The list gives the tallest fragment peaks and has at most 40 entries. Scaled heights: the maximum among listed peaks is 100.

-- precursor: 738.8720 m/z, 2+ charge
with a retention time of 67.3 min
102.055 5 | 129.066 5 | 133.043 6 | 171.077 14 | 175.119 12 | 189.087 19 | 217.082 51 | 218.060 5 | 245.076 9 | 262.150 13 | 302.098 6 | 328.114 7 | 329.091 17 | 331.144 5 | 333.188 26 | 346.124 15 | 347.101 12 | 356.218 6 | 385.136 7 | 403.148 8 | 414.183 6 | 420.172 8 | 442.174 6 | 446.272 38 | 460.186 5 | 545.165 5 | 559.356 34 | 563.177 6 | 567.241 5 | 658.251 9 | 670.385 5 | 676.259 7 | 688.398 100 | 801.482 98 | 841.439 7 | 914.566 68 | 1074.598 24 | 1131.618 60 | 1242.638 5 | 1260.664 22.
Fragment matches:
175.12: y1 +R
262.15: y2 +S
333.19: y3 +A
446.27: y4 +L
559.36: y5 +I
688.40: y6 +E
801.48: y7 +I
914.57: y8 +L
1074.60: y9 +C[Carbamidomethyl]
1131.62: y10 +G
1260.66: y11 +E
217.08: b2 +TD
346.12: b3 +E
403.15: b4 +G
563.18: b5 +C[Carbamidomethyl]
676.26: b6 +L
670.39: y6-18
328.11: b3-18
385.14: b4-18
545.17: b5-18
658.25: b6-18
189.09: a2
218.06: internal-GC[Carbamidomethyl]
245.08: internal-DE
302.10: internal-DEG
329.09: internal-EGC[Carbamidomethyl]-18
331.14: internal-GC[Carbamidomethyl]L
347.10: internal-EGC[Carbamidomethyl]
356.22: internal-LIE
460.19: internal-EGC[Carbamidomethyl]L
102.06: Imm-E
133.04: Imm-C(cam)
Likeliest peptide: TDEGC[Carbamidomethyl]LIEILASR
Confidence: 99%
Lower-ranked matches: none found
PTMs: carbamidomethylation on C5
Formula: C61H105N17O23S
Theoretical neutral mass: 1475.7290 Da
Error: +0.3 ppm
Intensity explained: 93%
Backbone bonds with an ion: 11 of 12
Taxon: Homo sapiens
Observed mass: 1475.729 Da
Residues the ladder does not order: T1-D2

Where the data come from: Origin (species): Homo sapiens. Sample conditions: strain: HCA2-hTert; material: primary fibroblasts; genotype: wild type; treatment: heavy SILAC labeling (13C6 Arg, 13C6 Lys); time: 4 days of labeling; medium: SILAC MEM with 15% dialyzed FBS; setting: confluent quiescent culture; fraction: 4. The fragmentation method was HCD.